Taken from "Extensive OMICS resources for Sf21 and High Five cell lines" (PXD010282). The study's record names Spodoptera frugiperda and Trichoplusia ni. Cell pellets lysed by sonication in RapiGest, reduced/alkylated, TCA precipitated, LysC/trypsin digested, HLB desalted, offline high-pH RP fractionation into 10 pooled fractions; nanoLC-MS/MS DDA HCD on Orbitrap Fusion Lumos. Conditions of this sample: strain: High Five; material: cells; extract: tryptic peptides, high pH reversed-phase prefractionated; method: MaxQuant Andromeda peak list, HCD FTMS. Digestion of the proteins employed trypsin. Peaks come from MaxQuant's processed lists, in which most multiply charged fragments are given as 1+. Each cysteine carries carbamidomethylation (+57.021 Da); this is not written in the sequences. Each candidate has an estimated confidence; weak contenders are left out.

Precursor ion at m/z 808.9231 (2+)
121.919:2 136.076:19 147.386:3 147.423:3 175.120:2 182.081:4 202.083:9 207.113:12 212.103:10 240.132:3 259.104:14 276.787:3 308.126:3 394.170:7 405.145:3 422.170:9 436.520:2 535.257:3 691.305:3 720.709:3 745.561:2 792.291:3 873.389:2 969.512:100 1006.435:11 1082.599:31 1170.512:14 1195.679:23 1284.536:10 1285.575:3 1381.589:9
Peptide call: NSGYILPQINVENR - 0.90
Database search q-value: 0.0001; Observed mass: 1615.832 Da; Order not fixed by the main ion series: N1-S2, P7-N13
Matched peaks:
136.08 → Imm-Y
175.12 → y1+
202.08 → b2+
259.10 → b3+
308.13 → SGY internal
394.17 → a4+
405.15 → b4-NH3+
422.17 → b4+
535.26 → b5+
969.51 → y8+
1082.60 → y9+
1195.68 → y10+